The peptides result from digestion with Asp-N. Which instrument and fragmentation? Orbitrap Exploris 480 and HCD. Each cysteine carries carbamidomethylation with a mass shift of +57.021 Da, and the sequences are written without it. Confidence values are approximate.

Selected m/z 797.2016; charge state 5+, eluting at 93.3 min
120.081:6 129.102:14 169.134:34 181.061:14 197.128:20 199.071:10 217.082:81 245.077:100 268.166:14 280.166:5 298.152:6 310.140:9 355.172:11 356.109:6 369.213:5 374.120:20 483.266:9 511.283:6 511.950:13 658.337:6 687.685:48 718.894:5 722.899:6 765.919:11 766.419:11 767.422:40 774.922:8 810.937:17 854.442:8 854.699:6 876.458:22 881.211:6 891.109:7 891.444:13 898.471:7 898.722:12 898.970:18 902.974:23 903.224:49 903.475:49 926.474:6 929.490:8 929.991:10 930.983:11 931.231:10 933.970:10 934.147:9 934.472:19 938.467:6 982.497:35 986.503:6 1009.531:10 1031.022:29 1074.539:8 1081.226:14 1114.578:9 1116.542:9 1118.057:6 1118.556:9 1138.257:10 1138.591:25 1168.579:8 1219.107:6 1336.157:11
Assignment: DEEPVATSQLLKPHTTSSPPDMSPFFLRQYVKGHAA 99%
PTMs: none | Elemental formula: C178H273N47O55S | Monoisotopic mass: 3980.9731 Da | Precursor error: -0.4 ppm | Matched intensity: 65% | Bonds covered: 19 of 35 | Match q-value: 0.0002 | Observed mass: 3980.972 Da
Ions assigned: 298.15 -> y3; 355.17 -> y4; 483.27 -> y5; 718.89 -> y12^2+; 767.42 -> y13^2+; 511.95 -> y13^3+; 810.94 -> y14^2+; 876.46 -> y15^2+; 933.97 -> y16^2+; 982.50 -> y17^2+; 1031.02 -> y18^2+; 687.69 -> y18^3+; 1074.54 -> y19^2+; 1118.06 -> y20^2+; 1168.58 -> y21^2+; 1219.11 -> y22^2+; 1336.16 -> y24^2+; 891.11 -> y24^3+; 1114.58 -> y30^3+; 1138.26 -> y31^3+; 245.08 -> b2; 374.12 -> b3; 356.11 -> b3-H2O; 217.08 -> a2; 169.13 -> internal-PV-CO; 197.13 -> internal-PV; 268.17 -> internal-PVA; 310.14 -> internal-PPD; 369.21 -> internal-PVAT; 120.08 -> imm F; 891.44 -> y24^3+ isotope; 934.47 -> y16^2+ isotope; 1118.56 -> y20^2+ isotope; 1138.59 -> y31^3+ isotope